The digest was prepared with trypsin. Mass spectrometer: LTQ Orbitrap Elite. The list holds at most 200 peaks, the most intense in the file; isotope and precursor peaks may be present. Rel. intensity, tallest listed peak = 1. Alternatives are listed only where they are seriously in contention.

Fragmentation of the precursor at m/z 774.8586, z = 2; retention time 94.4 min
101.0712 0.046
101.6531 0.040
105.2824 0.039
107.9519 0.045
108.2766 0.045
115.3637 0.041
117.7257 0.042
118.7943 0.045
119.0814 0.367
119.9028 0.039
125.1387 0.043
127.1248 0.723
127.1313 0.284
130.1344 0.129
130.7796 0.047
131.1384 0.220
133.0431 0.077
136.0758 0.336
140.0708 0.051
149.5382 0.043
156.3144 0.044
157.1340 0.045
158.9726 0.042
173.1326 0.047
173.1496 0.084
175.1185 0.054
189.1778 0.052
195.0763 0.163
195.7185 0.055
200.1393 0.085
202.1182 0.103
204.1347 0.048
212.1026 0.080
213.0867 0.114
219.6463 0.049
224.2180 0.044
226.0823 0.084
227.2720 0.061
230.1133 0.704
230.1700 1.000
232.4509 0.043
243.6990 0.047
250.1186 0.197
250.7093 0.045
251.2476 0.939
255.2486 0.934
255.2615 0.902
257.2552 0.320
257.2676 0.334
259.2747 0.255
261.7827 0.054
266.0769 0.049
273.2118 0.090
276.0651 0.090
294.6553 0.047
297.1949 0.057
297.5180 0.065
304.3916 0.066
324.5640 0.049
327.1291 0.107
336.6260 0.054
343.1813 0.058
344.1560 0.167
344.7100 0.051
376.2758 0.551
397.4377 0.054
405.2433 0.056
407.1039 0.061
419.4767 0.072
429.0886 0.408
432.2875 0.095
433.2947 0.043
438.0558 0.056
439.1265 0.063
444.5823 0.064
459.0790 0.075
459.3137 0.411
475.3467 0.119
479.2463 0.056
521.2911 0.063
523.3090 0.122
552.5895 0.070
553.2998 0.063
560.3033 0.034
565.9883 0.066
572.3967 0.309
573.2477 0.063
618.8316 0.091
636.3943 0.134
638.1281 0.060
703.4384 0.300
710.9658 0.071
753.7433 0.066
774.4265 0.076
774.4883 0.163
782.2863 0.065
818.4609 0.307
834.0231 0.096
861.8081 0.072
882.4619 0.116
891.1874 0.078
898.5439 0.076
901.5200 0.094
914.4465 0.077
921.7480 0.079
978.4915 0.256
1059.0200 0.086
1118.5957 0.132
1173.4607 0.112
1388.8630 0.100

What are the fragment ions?
| m/z | ion |
|---|---|
| 376.2758 | y1 |
| 523.3090 | y2 |
| 636.3943 | y3 |
| 882.4619 | y5 |
| 230.1133 | b2 |
| 344.1560 | b3 |
| 459.3137 | y2-64 |
| 572.3967 | y3-64 |
| 703.4384 | y4-64 |
| 818.4609 | y5-64 |
| 978.4915 | y6-64 |
| 212.1026 | b2-18 |
| 213.0867 | b2-17 |
| 327.1291 | b3-17 |
| 202.1182 | a2 |
| 101.0712 | imm(Q) |
| 133.0431 | imm(C(cam)) |
| 136.0758 | imm(Y) |
| 230.1700 | cleaved tag |
| 127.1248 | reporter |
| 127.1313 | reporter |
| 130.1344 | reporter |
| 131.1384 | reporter |

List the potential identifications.
#1 TQNYC(+57.02)DMLM(+15.99)K(+229.16) (0.99)

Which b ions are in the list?
b2 and b3.

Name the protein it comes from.
Medium-chain acyl-CoA ligase ACSF2, mitochondrial (A0A3Q2E2I4), residues 181 to 190.

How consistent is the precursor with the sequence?
The expected m/z is 774.8565, making the error +2.7 ppm.

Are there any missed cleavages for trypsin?
None.